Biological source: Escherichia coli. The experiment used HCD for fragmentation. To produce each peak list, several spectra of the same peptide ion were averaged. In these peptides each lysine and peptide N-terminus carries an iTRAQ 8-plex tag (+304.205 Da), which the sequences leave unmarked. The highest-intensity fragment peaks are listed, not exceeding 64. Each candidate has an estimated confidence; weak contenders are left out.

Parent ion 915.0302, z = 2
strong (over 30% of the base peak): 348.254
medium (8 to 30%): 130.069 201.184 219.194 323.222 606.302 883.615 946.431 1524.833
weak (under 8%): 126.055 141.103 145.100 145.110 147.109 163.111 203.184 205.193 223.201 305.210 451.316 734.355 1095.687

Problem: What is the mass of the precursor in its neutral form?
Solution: 1828.046 Da, calculated as (m/z − 1.00728) × 2.

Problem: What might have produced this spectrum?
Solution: GEDQPN[Deamidated]KK
Estimated confidence: 99%

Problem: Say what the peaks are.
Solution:
y1	451.316
y2	883.615
y4	1095.687
b3	606.302
b4	734.355
b6	946.431
cleaved tag	305.210

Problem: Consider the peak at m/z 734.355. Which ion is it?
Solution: m/z 734.355 is b4: the first 4 residues (GEDQ), charge 1+.

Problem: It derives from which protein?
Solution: Fructose-bisphosphate aldolase class 2 (fbaA, P0AB71), residues 320 to 327.

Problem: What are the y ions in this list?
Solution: y1, y2 and y4.